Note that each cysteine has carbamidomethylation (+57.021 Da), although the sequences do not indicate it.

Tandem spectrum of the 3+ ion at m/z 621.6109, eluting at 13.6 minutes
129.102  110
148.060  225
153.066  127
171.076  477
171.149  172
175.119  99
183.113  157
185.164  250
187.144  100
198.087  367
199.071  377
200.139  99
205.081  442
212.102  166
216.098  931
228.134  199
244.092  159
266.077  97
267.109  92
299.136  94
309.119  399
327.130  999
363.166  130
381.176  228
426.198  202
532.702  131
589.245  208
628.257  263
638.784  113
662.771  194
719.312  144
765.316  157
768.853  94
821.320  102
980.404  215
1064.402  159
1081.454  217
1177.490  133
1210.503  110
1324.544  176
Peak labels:
- 148.060: y1 +E
- 628.257: y5
- 765.316: y6 +H
- 980.404: y8 +SQ
- 1081.454: y9 +T
- 1210.503: y10 +E
- 1324.544: y11 +N
- 662.771: y11^2
- 719.312: y12^2 +I
- 768.853: y13^2 +V
- 199.071: b2 +(+26)-DG
- 327.130: b3 +Q
- 426.198: b4 +V
- 309.119: b3-H2O
- 171.076: a2
- 299.136: a3
- 198.087: int. SQ-H2O
- 200.139: int. QV-CO
- 216.098: int. SQ
- 228.134: int. QV
- 244.092: int. NE
Best hit: (+26)-DGQVINETSQHHDDLE
Conf.: 85%
Mods: an acetaldehyde adduct on the N-terminus
Monoisotopic mass: 1861.8078 Da
Cleavages seen: 10 of 15
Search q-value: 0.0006
Stretches of unproven order: D1-G2, S9-Q10, H12-L15

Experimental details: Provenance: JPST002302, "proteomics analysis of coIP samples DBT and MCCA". The sample analysed here came from Mus musculus. Proteins were proteolysed with trypsin. The instrument in this experiment was Q Exactive; ions were fragmented by HCD.